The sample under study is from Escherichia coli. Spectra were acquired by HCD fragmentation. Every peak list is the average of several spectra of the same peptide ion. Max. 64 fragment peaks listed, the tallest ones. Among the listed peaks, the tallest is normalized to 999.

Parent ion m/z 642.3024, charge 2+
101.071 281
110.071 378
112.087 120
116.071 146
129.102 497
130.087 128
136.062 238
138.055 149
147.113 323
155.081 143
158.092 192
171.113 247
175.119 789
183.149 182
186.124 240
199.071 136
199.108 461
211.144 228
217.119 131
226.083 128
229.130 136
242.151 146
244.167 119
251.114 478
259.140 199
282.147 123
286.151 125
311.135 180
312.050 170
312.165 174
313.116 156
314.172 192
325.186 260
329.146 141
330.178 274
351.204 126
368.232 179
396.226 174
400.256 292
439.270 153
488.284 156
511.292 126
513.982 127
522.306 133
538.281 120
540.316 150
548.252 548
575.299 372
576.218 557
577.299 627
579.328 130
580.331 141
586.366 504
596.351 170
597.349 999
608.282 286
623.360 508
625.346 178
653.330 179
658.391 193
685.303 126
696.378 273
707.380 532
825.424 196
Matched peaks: 175.119 [y1] | 488.284 [y4] | 625.346 [y5] | 696.378 [y6] | 825.424 [y7] | 158.092 [y1-NH3] | 226.083 [b2-H2O] | 313.116 [b3-H2O] | 101.071 [immonium Q] | 110.071 [immonium H] | 112.087 [immonium R-NH3]
Rank 1: ENSQEAHEAIR
Assignment confidence: high
Formula: C51H82N18O21 | Calculated monoisotopic mass: 1282.5902 Da | Explained intensity: 18% | Organism: Escherichia coli